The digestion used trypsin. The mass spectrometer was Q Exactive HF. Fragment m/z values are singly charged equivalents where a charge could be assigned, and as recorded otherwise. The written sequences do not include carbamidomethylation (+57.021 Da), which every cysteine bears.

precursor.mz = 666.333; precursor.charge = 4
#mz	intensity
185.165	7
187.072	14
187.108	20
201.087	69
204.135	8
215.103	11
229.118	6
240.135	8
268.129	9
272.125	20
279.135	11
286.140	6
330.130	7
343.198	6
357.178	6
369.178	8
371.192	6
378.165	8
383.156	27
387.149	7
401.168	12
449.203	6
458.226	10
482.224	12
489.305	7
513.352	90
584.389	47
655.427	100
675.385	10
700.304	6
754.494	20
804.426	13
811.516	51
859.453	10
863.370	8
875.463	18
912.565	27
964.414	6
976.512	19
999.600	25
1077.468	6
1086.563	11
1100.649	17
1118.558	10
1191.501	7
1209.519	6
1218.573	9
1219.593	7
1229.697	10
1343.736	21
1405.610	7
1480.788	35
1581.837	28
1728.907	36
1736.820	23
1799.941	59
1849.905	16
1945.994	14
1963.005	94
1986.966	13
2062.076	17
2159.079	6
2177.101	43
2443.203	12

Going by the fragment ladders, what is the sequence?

From precursor m/z 666.333 and charge 4+, the neutral mass comes to 2661.303 Da.

Series: y; read from: C-terminus; start: water plus a proton (19.018):
y 513.352: +494.334 = a gap, left open
y 584.389: +71.037 = A
y 655.427: +71.038 = A
y 754.494: +99.067 = V
y 811.516: +57.022 = G
y 912.565: +101.049 = T
y 999.600: +87.035 = S
y 1100.649: +101.049 = T
y 1229.697: +129.048 = E
y 1343.736: +114.039 = N
y 1480.788: +137.052 = H
y 1581.837: +101.049 = T
y 1728.907: +147.070 = F
y 1799.941: +71.034 = A
y 1963.005: +163.064 = Y
y 2062.076: +99.071 = V
y 2177.101: +115.025 = D
The whole peptide (MH+) lies 485.21 above the last y ion, matching a gap, left open

b ions read from the N-terminal end; the starting point is a proton (1.007):
b2 201.087: +200.080 = possibly A + E (order not shown)
b3 330.130: +129.043 = E
b4 387.149: +57.019 = G

Between the cleavages of b 387.149 and y 2177.101, by the precursor mass: 99.07 = V

So far the sequence reads {200.080}EGVDVYAFTHNETSTGVAA{494.334}, with masses in place of the unread parts.

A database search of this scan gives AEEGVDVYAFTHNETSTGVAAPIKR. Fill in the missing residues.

- AE: calculated 200.080, observed 200.080
- PIKR: calculated 494.333, observed 494.334
Whole peptide: calculated 2661.303 Da, measured 2661.303.

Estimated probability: 0.99
Fragment annotation: internal-EG at 187.072 | internal-VD-28 at 187.108 | b2 at 201.087 | internal-VD at 215.103 | internal-AAP at 240.135 | internal-EGV-18 at 268.129 | internal-GVD at 272.125 | internal-EGV at 286.140 | b3 at 330.130 | internal-GVDV at 371.192 | internal-DVY at 378.165 | b4 at 387.149 | internal-EGVD at 401.168 | internal-DVYA at 449.203 | y4 at 513.352 | y5 at 584.389 | y6 at 655.427 | y7 at 754.494 | y8 at 811.516 | y9 at 912.565 | y10 at 999.600 | y11 at 1100.649 | y12 at 1229.697 | y13 at 1343.736 | y14 at 1480.788 | y15 at 1581.837 | y16 at 1728.907 | y17 at 1799.941 | y18-17 at 1945.994 | y18 at 1963.005 | y19 at 2062.076 | y20-18 at 2159.079 | y20 at 2177.101